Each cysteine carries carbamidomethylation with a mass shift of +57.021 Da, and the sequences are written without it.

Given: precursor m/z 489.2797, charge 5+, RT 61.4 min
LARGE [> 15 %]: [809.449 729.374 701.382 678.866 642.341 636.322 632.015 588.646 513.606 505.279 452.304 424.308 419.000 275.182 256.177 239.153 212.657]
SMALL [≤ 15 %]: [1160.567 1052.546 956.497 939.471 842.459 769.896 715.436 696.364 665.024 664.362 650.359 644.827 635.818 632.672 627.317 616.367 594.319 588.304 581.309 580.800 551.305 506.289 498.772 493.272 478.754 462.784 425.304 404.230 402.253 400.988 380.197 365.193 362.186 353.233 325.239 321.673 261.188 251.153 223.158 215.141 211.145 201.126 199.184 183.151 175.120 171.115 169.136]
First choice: VRPVPLELHIQGFNISHTQTR
Confidence in the match: 99%
Calculated mass: 2441.3292 Da
Precursor mass error: +13.5 ppm
Intensity explained: 62%
Backbone bonds with an ion: 17 of 20
Protein's organism: Homo sapiens
Peptide ends: one end was not made by the enzyme
Order not shown by the fragments: V1-R2, G12-F13, Q19-T20
Peaks accounted for: 175.120 y1 +R, 404.230 y3 +QT, 505.279 y4 +T, 642.341 y5 +H, 321.673 y5++, 729.374 y6 +S, 365.193 y6++, 842.459 y7 +I, 956.497 y8 +N, 478.754 y8++, 580.800 y10++ +GF, 644.827 y11++ +Q, 701.382 y12++ +I, 769.896 y13++ +H, 513.606 y13+++, 551.305 y14+++ +L, 594.319 y15+++ +E, 632.015 y16+++ +L, 664.362 y17+++ +P, 256.177 b2 +VR, 353.233 b3 +P, 452.304 b4 +V, 275.182 b5++ +P, 939.471 y8-NH3, 635.818 y11-H2O++, 636.322 y11-NH3++, 239.153 b2-NH3, 325.239 a3, 424.308 a4, 183.151 internal PL-CO, 201.126 internal IS, 211.145 internal PL, 223.158 internal LH-CO, 251.153 internal LH, 362.186 internal ELH-H2O, 380.197 internal ELH

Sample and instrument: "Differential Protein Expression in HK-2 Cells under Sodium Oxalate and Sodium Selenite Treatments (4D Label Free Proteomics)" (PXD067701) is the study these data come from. The biological material was derived from Homo sapiens. Sample conditions: strain: HK-2; material: cells. Proteolytic enzyme: trypsin. Acquisition details: instrument Q Exactive, fragmentation HCD.